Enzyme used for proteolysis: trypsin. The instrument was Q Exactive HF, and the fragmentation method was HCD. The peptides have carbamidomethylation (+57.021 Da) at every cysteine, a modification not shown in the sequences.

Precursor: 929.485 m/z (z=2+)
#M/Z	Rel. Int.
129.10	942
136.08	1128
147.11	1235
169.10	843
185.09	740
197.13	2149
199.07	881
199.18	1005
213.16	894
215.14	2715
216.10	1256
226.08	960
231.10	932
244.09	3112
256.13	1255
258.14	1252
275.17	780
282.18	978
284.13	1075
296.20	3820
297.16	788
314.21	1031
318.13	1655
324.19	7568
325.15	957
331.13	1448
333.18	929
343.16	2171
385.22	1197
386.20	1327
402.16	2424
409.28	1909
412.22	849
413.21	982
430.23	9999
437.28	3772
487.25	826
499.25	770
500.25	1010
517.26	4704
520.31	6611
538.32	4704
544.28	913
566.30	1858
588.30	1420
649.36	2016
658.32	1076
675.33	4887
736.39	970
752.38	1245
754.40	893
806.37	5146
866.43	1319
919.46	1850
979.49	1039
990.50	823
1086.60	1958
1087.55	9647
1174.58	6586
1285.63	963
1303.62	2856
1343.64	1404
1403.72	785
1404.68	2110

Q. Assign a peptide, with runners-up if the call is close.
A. {"QIVLTQ(+0.98)SPAIMSASPGQ(+0.98)K": "almost certain, 98%"}

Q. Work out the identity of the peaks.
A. 147.11 is y1 +K | 333.18 is y3 +GQ(+0.98) | 430.23 is y4 +P | 517.26 is y5 +S | 588.30 is y6 +A | 675.33 is y7 +S | 806.37 is y8 +M | 919.46 is y9 +I | 990.50 is y10 +A | 1087.55 is y11 +P | 544.28 is y11(2+) | 1174.58 is y12 +S | 1303.62 is y13 +Q(+0.98) | 1404.68 is y14 +T | 129.10 is y1-H2O | 258.14 is y2-H2O | 412.22 is y4-H2O | 499.25 is y5-H2O | 324.19 is b3-NH3 | 437.28 is b4-NH3 | 538.32 is b5-NH3 | 754.40 is b7-NH3 | 169.10 is internal PA | 185.09 is internal SP | 197.13 is internal LT-H2O | 213.16 is internal IV | 215.14 is internal LT | 231.10 is internal TQ(+0.98) | 256.13 is internal SPA | 282.18 is internal PAI | 284.13 is internal PGQ(+0.98) | 296.20 is internal VLT-H2O | 314.21 is internal VLT | 318.13 is internal TQ(+0.98)S | 343.16 is internal SASP | 500.25 is internal PAIMS

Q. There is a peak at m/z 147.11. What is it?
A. The peak at m/z 147.11 is assigned to y1, which represents the last residue (K), charge 1+.

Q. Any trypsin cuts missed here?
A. Count: 0.

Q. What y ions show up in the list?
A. y1, y3, y4, y5, y6, y7, y8, y9, y10, y11, y12, y13 and y14.